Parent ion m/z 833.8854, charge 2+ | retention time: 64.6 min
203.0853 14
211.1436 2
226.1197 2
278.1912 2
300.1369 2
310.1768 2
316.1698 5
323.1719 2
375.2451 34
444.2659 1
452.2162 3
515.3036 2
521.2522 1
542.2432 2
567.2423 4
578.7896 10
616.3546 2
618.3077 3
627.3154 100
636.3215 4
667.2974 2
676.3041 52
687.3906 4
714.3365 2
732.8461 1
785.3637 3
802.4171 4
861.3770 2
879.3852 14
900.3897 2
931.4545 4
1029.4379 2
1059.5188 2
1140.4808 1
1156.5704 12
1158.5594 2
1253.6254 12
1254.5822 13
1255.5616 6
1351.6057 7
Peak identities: 203.0853 = b(2); 211.1436 = LP internal; 226.1197 = PQ internal; 278.1912 = y(2); 316.1698 = b(3); 323.1719 = PPQ internal; 375.2451 = y(3); 444.2659 = y(4)-H3PO4; 452.2162 = PPQE internal; 515.3036 = y(5)-H3PO4; 542.2432 = y(4); 567.2423 = PPQED internal; 578.7896 = y(11)-H3PO4++; 616.3546 = y(6)-H3PO4; 627.3154 = y(12)-H3PO4++; 667.2974 = y(12)-H2O++; 676.3041 = y(12)++; 687.3906 = y(7)-H3PO4; 714.3365 = y(6); 732.8461 = y(13)++; 785.3637 = y(7); 802.4171 = y(8)-H3PO4; 900.3897 = y(8); 931.4545 = y(9)-H3PO4; 1029.4379 = y(9); 1059.5188 = y(10)-H3PO4; 1156.5704 = y(11)-H3PO4; 1253.6254 = y(12)-H3PO4; 1351.6057 = y(12)
Best match: MALPPQEDATAS[Phospho]PPR[Label:13C(6)]
Conf.: 99%
Calculated monoisotopic mass: 1665.7529 Da
Intensity explained: 85%
Bonds covered: 9 of 14
Protein's organism: Homo sapiens
Residues whose order the peaks leave open: M1-A2, P4-Q6, T10-A11, P14-R15

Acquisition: The biological source of the sample is Homo sapiens. The sample: strain: Jurkat (CD22BBz CAR clone) co-incubated with NALM6; material: cells; time: 15 min co-incubation; extract: phosphopeptides (TiO2 and Fe-NTA enrichment); fraction: high pH fraction 11. Proteolytic enzyme: trypsin. Fragmentation was carried out by HCD, with Q Exactive HF-X as the instrument.